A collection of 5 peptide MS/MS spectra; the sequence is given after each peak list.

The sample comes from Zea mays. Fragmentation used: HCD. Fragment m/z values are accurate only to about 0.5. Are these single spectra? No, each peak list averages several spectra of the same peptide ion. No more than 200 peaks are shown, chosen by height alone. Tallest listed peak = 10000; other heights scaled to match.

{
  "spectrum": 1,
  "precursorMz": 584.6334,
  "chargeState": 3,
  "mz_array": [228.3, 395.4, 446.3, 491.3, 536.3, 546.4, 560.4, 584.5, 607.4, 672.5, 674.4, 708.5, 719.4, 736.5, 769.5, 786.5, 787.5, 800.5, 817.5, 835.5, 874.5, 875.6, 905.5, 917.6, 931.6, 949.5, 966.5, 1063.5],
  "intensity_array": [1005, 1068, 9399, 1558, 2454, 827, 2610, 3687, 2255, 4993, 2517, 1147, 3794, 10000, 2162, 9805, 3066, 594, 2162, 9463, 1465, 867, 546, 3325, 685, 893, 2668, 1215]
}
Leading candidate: QGHNVAEVMNLIGDVR
ID confidence: 0.90
Not ruled out: n/a
Theoretical neutral mass: 1750.8785 Da
Explained peaks:
446.3: y4
672.5: y6
786.5: y7
917.6: y8
536.3: b5
607.4: b6
736.5: b7
835.5: b8
966.5: b9
769.5: y7-NH3
719.4: b7-NH3
817.5: b8-H2O
949.5: b9-NH3
1063.5: b10-NH3
708.5: a7
787.5: y7 13C

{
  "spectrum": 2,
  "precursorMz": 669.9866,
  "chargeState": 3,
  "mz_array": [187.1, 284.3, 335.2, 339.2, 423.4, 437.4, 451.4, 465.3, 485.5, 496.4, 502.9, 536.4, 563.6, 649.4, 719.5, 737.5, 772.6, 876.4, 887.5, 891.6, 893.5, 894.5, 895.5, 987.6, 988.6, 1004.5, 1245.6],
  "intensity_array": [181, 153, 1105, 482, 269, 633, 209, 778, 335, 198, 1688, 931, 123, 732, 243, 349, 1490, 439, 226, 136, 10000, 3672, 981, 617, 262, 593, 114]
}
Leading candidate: LDVHALNSHQPGQFEC(cam)R
ID confidence: 0.99
Not ruled out: n/a
Theoretical neutral mass: 2006.9381 Da
Explained peaks:
335.2: y2
893.5: y7
1245.6: y10
772.6: y13^2
465.3: b4
536.4: b5
649.4: b6
987.6: b9
876.4: y7-NH3
1004.5: y8-NH3
485.5: b9-H2O^2
437.4: a4
894.5: y7 13C
988.6: b9 13C

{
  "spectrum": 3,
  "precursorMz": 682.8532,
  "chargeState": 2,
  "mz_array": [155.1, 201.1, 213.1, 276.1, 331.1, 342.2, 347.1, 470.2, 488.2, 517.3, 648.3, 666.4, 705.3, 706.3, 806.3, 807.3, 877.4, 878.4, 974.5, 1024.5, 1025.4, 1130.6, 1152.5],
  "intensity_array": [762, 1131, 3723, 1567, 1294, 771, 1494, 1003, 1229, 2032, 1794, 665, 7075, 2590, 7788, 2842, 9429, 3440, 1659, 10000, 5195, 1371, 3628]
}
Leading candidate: LVQFATGMDNIR
ID confidence: 0.99
Not ruled out: n/a
Theoretical neutral mass: 1363.6918 Da
Explained peaks:
517.3: y4
648.3: y5
705.3: y6
806.3: y7
877.4: y8
1024.5: y9
1152.5: y10
213.1: b2
488.2: b4
470.2: b4-H2O
706.3: y6 13C
807.3: y7 13C
878.4: y8 13C
1025.4: y9 13C

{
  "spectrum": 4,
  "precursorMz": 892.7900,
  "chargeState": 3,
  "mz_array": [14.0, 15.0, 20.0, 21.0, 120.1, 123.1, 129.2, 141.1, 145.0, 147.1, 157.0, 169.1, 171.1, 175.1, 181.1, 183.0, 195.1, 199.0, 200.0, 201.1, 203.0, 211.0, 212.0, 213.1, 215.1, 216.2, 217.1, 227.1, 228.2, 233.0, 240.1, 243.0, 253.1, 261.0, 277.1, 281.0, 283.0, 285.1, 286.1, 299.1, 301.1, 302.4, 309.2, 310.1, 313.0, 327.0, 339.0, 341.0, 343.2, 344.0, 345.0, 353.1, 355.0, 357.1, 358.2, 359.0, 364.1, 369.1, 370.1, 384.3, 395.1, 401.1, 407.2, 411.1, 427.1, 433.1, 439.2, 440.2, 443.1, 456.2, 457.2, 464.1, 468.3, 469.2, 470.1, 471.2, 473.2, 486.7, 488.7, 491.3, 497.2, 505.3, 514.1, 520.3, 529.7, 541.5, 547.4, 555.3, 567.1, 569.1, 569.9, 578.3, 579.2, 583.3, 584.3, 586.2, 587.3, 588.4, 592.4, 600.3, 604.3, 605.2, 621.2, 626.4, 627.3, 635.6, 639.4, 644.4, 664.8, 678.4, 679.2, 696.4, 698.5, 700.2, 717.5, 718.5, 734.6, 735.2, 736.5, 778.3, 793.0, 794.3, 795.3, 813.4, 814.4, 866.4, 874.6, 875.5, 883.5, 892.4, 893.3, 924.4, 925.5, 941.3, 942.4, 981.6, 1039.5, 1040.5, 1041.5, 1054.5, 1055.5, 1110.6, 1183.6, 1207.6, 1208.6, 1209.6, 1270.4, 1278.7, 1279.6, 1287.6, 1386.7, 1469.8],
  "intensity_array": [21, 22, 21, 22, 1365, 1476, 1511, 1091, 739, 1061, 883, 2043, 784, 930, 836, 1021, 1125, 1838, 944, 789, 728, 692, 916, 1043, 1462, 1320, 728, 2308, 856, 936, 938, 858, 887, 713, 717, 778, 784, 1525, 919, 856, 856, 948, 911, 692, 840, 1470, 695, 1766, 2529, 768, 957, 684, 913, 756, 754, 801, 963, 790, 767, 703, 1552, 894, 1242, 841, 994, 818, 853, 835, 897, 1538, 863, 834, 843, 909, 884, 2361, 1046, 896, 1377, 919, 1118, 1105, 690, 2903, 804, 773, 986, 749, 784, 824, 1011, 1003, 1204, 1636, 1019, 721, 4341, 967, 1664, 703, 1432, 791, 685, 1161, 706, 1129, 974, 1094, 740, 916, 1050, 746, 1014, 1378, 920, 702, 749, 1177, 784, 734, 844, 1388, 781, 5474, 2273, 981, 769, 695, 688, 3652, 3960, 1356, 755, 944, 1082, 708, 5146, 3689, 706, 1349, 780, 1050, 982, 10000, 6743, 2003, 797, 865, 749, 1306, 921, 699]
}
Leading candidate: NPDEKPIFIESQAPAPEPEPFPVK
ID confidence: 0.99
Not ruled out: n/a
Theoretical neutral mass: 2675.3483 Da
Explained peaks:
147.1: y1
343.2: y3
587.3: y5
813.4: y7
407.2: y7^2
942.4: y8
1039.5: y9
520.3: y9^2
1110.6: y10
1207.6: y11
604.3: y11^2
1278.7: y12
212.0: b2
327.0: b3
456.2: b4
794.3: b7
941.3: b8
471.2: b8^2
1054.5: b9
1183.6: b10
592.4: b10^2
1270.4: b11
1469.8: b13
473.2: y4-NH3
195.1: b2-NH3
567.1: b5-NH3
299.1: a3
924.4: b8-NH3 or y8-H2O
120.1: Imm-F
588.4: y5 13C
814.4: y7 13C
1040.5: y9 13C
1055.5: b9 13C
1208.6: y11 13C
1279.6: y12 13C

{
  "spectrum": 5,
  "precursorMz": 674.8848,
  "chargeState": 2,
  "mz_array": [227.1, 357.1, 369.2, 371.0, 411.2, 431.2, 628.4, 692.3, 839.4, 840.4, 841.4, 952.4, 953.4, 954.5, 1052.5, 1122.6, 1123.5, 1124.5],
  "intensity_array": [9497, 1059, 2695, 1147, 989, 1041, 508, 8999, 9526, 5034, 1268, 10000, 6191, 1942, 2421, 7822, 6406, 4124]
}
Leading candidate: LIAVIFPSFGER
ID confidence: 0.90
Not ruled out: n/a
Theoretical neutral mass: 1347.7551 Da
Explained peaks:
692.3: y6
839.4: y7
952.4: y8
1122.6: y10
227.1: b2
411.2: y7-H2O^2
369.2: a4
840.4: y7 13C
953.4: y8 13C
1123.5: y10 13C